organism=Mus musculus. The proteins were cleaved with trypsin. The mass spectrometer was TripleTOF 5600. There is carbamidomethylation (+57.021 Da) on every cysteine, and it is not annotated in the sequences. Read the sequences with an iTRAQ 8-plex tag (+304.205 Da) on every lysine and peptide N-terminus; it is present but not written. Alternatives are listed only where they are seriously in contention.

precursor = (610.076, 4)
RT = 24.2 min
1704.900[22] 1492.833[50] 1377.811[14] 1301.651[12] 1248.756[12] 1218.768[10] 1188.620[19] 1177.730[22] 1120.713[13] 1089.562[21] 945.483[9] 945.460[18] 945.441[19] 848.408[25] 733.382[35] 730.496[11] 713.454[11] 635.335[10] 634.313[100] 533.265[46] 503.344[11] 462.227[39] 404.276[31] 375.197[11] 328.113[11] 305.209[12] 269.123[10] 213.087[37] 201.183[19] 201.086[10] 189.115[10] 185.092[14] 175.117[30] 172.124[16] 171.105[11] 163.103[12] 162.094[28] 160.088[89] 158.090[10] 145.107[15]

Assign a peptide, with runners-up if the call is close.
* VVARPPPVGAEDPDVTASAER (0.99)

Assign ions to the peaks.
158.090 y1-NH3 | 175.117 y1 | 185.092 int(DP-CO) | 201.086 int(AE) | 213.087 int(DP) | 305.209 whole tag | 328.113 int(DPD) | 375.197 y3 | 404.276 b1 | 462.227 y4 | 503.344 b2 | 533.265 y5 | 634.313 y6 | 713.454 b4-NH3 | 733.382 y7 | 848.408 y8 | 945.460 y9 | 1120.713 b8 | 1177.730 b9 | 1248.756 b10 | 1377.811 b11 | 1492.833 b12 | 1704.900 b14